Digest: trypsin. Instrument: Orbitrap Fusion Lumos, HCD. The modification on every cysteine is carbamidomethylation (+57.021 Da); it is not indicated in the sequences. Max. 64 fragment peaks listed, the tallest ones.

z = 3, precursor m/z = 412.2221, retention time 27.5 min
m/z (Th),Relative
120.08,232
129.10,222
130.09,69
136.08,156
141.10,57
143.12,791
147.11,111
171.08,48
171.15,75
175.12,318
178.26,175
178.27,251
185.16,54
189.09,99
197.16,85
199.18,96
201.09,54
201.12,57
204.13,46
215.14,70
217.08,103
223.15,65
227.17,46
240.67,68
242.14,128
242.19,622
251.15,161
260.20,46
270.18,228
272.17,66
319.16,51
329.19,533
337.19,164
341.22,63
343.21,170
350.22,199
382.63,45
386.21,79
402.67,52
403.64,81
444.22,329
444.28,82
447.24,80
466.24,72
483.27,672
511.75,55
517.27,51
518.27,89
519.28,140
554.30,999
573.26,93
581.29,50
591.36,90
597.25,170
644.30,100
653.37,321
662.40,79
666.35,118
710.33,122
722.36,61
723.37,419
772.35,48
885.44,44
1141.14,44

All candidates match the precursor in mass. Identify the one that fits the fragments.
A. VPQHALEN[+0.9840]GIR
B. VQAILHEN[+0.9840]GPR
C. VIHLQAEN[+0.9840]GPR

C; VIHLQAEN[+0.9840]GPR. Count of matched b and y ions: 1 for A, 7 for B and 12 for C.

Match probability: 99%
Peak annotations:
  175.12 y1
  185.16 a2
  272.17 y2
  329.19 y3
  350.22 b3
  444.22 y4
  511.75 y9^2+
  573.26 y5
  591.36 b5
  644.30 y6
  662.40 b6
  772.35 y7
  885.44 y8